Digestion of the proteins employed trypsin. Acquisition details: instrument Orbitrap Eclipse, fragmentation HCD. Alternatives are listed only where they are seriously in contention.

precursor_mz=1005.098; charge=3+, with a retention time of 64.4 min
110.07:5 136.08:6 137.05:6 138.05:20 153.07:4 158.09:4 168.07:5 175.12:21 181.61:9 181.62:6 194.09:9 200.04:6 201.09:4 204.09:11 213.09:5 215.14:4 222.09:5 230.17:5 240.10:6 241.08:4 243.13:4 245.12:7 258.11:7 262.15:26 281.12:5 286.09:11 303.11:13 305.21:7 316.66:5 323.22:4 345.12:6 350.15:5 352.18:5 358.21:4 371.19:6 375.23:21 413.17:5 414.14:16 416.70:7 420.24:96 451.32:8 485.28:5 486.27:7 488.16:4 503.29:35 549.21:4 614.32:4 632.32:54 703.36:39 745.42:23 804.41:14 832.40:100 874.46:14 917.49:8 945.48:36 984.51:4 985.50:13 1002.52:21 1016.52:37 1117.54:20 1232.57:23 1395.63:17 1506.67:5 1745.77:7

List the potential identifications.
(tmtpro)-DPDAELAC(cam)S(ph)M(ox)QYDDQELEQLSR
How sure: 0.99

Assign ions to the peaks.
imm. Y at 136.08 | y1-NH3+ at 158.09 | y1+ at 175.12 | AE internal at 201.09 | PD internal at 213.09 | EL-CO internal at 215.14 | QE-H2O internal at 240.10 | EL internal at 243.13 | y2-NH3+ at 245.12 | QE internal at 258.11 | y2+ at 262.15 | tag ion at 305.21 | y3-NH3+ at 358.21 | QEL internal at 371.19 | y3+ at 375.23 | PDAE internal at 413.17 | b1+ at 420.24 | y4-H2O+ at 485.28 | y4-NH3+ at 486.27 | DDQE internal at 488.16 | y4+ at 503.29 | y5-H2O+ at 614.32 | b3+ at 632.32 | b4+ at 703.36 | y6+ at 745.42 | a5+ at 804.41 | b5+ at 832.40 | y7+ at 874.46 | a6+ at 917.49 | b6+ at 945.48 | y8-H2O+ at 984.51 | y8-NH3+ at 985.50 | y8+ at 1002.52 | b7+ at 1016.52 | y9+ at 1117.54 | y10+ at 1232.57 | y11+ at 1395.63 | y12-NH3+ at 1506.67

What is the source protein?
Lateral signaling target protein 2 homolog (ZFYVE28, Q9HCC9), residues 326 to 347.

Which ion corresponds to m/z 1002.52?
mz=1002.52; ion=y8+; description=the last 8 residues (QELEQLSR), charge 1+